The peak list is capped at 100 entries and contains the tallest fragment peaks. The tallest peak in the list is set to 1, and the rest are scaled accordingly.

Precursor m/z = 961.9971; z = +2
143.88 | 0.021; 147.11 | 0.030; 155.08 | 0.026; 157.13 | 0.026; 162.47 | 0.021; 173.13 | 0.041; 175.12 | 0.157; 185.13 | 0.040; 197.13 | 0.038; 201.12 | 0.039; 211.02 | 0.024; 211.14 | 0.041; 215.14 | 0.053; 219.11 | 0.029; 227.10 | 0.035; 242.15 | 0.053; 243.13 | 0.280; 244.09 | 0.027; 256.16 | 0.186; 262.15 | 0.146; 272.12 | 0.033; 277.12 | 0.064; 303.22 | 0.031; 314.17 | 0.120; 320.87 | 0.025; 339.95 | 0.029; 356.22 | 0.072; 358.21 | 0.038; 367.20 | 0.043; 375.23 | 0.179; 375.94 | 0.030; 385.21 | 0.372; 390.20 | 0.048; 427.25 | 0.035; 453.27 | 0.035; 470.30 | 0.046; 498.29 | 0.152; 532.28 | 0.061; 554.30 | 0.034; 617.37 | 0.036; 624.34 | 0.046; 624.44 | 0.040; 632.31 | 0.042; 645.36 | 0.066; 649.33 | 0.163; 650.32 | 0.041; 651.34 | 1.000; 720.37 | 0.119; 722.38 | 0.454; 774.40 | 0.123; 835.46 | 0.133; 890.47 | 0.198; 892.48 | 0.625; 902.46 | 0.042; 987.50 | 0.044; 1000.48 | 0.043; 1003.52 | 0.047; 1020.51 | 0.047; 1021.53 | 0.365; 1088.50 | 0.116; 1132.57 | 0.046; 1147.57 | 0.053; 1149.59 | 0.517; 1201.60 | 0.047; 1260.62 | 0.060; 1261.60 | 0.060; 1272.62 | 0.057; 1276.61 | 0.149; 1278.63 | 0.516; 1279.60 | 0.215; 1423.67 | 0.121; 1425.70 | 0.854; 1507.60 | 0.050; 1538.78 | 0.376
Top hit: AALELFEQEGLAP[+15.9949]YLSR (prob. 70%)
Precursor neutral mass: 1921.980 Da
Explained peaks:
ion	m/z
y1 +R	175.12
y2 +S	262.15
y3 +L	375.23
y5 +P[+15.9949]Y	651.34
y6 +A	722.38
y7 +L	835.46
y8 +G	892.48
y9 +E	1021.53
y10 +Q	1149.59
y11 +E	1278.63
y12 +F	1425.70
y13 +L	1538.78
b3 +AAL	256.16
b4 +E	385.21
b5 +L	498.29
b6 +F	645.36
b7 +E	774.40
b8 +Q	902.46
b11 +EGL	1201.60
y3-NH3	358.21
y9-H2O	1003.52
y10-NH3	1132.57
y11-H2O	1260.62
y11-NH3	1261.60
b4-H2O	367.20
a5	470.30
AL-CO internal	157.13
LS-CO internal	173.13
AL internal	185.13
LS internal	201.12
LE-CO internal	215.14
GLA internal	242.15
LE internal	243.13
FE internal	277.12
ALE internal	314.17
LEL internal	356.22
ELF internal	390.20
ALEL internal	427.25

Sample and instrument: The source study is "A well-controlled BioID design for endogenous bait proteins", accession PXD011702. The sample was taken from Homo sapiens. The sample: strain: HCT116; material: cells; treatment: doxorubicin and biotin; dose: doxorubicin 1 µM; biotin 50 µM; time: 24 h; medium: McCoy's 5A with dialyzed FBS; extract: streptavidin enrichment of biotinylated proteins. For digestion, trypsin was used. MS/MS acquired on Q Exactive. Note that fragments of known charge are reported as if singly charged.